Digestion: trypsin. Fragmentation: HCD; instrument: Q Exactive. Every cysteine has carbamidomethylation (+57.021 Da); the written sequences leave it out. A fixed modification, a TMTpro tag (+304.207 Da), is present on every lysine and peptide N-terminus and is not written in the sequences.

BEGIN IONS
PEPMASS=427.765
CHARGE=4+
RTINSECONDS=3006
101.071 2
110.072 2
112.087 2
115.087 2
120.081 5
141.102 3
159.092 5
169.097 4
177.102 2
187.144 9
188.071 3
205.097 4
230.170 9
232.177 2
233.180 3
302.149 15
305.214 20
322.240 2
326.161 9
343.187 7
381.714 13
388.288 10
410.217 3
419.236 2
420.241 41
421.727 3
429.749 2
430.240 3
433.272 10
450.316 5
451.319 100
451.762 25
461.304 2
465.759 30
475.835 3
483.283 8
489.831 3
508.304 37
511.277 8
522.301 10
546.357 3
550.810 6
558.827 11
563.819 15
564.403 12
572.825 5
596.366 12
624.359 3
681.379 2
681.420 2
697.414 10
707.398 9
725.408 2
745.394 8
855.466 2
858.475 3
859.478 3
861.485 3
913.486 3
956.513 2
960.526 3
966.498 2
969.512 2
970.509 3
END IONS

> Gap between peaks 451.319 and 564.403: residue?
The peaks are 113.084 apart, matching leucine or isoleucine (L/I) with residue mass 113.084.

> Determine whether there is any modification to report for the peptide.
No reportable modification.

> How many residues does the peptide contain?
It contains 9 residues.

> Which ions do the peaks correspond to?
[(451.319, "y1"), (564.403, "y2"), (420.241, "b1"), (381.714, "b3^2"), (859.478, "b4"), (430.240, "b4^2"), (465.759, "b5^2"), (522.301, "b6^2"), (572.825, "b7^2"), (745.394, "b3-NH3"), (421.727, "b4-NH3^2"), (913.486, "b5-NH3"), (563.819, "b7-H2O^2"), (141.102, "internal PA-CO"), (169.097, "internal PA"), (343.187, "internal WR"), (511.277, "internal WRPA"), (112.087, "immonium R-NH3"), (159.092, "immonium W"), (305.214, "cleaved tag")]

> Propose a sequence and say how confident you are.
#1 DWRPAITIK (99%)

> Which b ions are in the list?
b1, b3, b4, b5, b6 and b7.

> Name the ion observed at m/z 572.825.
m/z 572.825 is b7^2: the first 7 residues (DWRPAIT), charge 2+.

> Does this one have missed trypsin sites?
Missed cleavages: none.

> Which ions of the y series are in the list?
y1 and y2.